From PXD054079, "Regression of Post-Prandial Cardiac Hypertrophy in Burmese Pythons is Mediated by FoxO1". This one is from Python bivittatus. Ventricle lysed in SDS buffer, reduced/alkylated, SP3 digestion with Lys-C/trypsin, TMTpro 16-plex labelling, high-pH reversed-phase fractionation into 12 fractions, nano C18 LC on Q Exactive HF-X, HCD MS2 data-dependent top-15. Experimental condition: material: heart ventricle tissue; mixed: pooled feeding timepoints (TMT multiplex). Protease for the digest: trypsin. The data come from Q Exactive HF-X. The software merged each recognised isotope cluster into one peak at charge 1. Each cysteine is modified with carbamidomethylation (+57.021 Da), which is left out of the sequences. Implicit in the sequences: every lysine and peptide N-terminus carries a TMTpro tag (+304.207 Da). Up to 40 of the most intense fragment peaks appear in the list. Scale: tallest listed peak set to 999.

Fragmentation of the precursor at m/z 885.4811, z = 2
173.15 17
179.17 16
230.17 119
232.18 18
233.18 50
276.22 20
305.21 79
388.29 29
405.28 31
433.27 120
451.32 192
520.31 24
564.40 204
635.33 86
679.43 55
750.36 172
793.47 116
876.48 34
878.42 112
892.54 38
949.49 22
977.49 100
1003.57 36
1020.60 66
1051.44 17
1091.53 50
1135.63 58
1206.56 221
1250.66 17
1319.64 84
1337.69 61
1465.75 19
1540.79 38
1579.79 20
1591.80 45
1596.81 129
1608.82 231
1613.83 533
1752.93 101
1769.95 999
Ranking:
* QSDDQVNDLK | high, 99%
Elemental formula: C62[13C]14H126N16[15N]4O27 | Calculated monoisotopic mass: 1768.9452 Da | Explained intensity: 68% | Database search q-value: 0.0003 | Protein match: Nucleoprotein TPR (TPR, A0A9F2WJ05) | Measured neutral mass: 1768.948 Da | Order taken from the database: none
What each peak is:
parent: 1769.95
b8: 1206.56
y2: 564.40
y1: 451.32
b4: 750.36
b1: 433.27
y4: 793.47
b5: 878.42
b6: 977.49
b3: 635.33
b9: 1319.64
whole tag: 305.21
y6: 1020.60
y9: 1337.69
y7: 1135.63
y3: 679.43
b7: 1091.53
y5: 892.54
y6-NH3: 1003.57
parent-H2O^2: 876.48
a1: 405.28
b2: 520.31
a6: 949.49
y8: 1250.66